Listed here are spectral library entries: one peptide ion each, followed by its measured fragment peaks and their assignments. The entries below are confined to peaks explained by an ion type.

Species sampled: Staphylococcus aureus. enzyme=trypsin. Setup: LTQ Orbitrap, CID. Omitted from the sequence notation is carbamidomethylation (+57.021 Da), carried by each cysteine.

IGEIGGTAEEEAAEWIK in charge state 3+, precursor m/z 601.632
300.156	16	b3
413.240	23	b4
446.277	16	y3
575.319	46	y4
628.333	15	b7
646.357	100	y5
695.828	22	y13^2+
699.368	12	b8
717.393	55	y6
828.410	13	b9
846.438	15	y7
1086.497	41	b11
1157.535	13	b12
Reliability: 99%

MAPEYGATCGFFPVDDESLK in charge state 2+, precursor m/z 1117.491
591.299	5	y5
706.327	7	y6
902.447	54	y8
1007.451	14	y18-H2O^2+
1016.455	100	y18^2+
1167.465	5	b11-H2O
1185.472	14	b11
1253.605	16	y11
1314.531	13	b12-H2O
1332.541	34	b12
1413.628	13	y12
1514.683	17	y13
1528.664	7	b14
1585.722	5	y14
1642.740	15	y15
1805.797	5	y16
Reliability: 99%